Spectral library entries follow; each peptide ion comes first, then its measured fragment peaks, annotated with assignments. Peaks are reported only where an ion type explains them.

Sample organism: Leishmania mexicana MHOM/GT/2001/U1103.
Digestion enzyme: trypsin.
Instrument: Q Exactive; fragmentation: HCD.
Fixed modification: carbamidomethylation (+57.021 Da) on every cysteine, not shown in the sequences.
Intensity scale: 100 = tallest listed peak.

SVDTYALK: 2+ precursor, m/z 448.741
187.108[33] = b2
242.186[11] = y2-H2O
260.197[57] = y2
302.134[4] = b3
331.234[39] = y3
336.155[25] = internal TYA
362.134[100] = internal DTY-H2O
380.145[81] = internal DTY
451.182[80] = internal DTYA
494.297[22] = y4
595.346[25] = y5
692.360[11] = y6-H2O
710.372[85] = y6
Match probability: 99%

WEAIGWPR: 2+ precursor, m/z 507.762
185.128[11] = internal AI
201.087[3] = internal EA
255.145[64] = y2-NH3
272.172[32] = y2
288.134[13] = a2
316.129[24] = b2
387.165[5] = b3
458.253[5] = y3
515.272[55] = y4
628.355[35] = y5
699.394[100] = y6
810.433[17] = y7-H2O
828.435[62] = y7
Match probability: 99%

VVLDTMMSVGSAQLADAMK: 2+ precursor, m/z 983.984
185.165[6] = internal VL-CO
199.144[73] = b2
200.103[7] = internal AQ
201.123[13] = internal LD-CO
205.100[13] = internal TM-CO
213.160[13] = internal VL
217.082[28] = internal DT
229.119[25] = internal LD
233.096[22] = internal TM
242.150[5] = internal QL
258.109[8] = internal ADA
278.153[15] = y2
312.155[34] = internal LDT-H2O
313.187[5] = internal AQL
328.187[18] = internal VLD
330.112[22] = internal DTM-H2O
330.165[46] = internal LDT
332.162[8] = y3-NH3
344.156[5] = internal GSAQ
348.122[19] = internal DTM
349.192[31] = y3
427.253[5] = b4
428.214[5] = internal QLAD
429.236[6] = internal VLDT
447.193[12] = y4-NH3
461.207[13] = internal LDTM
464.216[41] = y4
479.164[7] = internal DTMM
510.284[7] = b5-H2O
528.298[17] = b5
535.255[49] = y5
648.341[35] = y6
759.370[13] = y7-NH3
776.398[14] = y7
847.436[23] = y8
934.468[21] = y9
991.488[100] = y10
1090.553[32] = y11
1177.586[55] = y12
1308.625[34] = y13
1439.679[7] = y14
1440.688[7] = y14 M+1
Match probability: 99%